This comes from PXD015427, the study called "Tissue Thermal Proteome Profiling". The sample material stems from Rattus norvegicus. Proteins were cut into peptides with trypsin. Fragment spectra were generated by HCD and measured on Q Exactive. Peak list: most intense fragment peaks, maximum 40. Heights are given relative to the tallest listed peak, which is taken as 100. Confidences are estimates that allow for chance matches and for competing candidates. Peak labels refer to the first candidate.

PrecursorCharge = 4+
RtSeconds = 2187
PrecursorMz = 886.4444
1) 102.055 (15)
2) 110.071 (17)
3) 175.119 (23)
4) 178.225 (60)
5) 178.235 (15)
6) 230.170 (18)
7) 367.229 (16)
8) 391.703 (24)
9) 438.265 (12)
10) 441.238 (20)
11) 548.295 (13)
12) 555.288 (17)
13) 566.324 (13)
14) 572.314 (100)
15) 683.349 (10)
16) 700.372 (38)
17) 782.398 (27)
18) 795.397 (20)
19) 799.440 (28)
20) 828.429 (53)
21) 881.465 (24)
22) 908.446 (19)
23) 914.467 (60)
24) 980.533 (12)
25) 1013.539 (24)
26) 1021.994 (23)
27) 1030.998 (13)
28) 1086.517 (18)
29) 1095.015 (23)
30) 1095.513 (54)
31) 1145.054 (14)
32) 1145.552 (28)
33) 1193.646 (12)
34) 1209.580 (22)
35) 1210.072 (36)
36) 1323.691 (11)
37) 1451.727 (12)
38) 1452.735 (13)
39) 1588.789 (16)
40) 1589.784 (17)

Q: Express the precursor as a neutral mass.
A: 3541.748 Da = 4 × (m/z − 1.00728).

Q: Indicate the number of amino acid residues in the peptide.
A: 30 amino acid residues.

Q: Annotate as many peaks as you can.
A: y1 175.119, y5 572.314, y6 700.372, y7 799.440, y8 914.467, y9 1013.539, b1 367.229, b2 438.265, b3 566.324, b5 782.398, b5(2+) 391.703, b6 881.465, b6(2+) 441.238, b7 980.533, b9 1193.646, b11 1451.727, b12 1588.789, b18(2+) 1095.015, y5-NH3 555.288, y6-NH3 683.349, immonium E 102.055, immonium H 110.071, cleaved tag 230.170, b18(2+) M+1 1095.513, b11 M+1 1452.735, b12 M+1 1589.784

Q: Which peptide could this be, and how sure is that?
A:
1. [TMT6plex]-HAQSEVVNVEEHPESGTEVEIVDVQPATQR (confidence 0.99)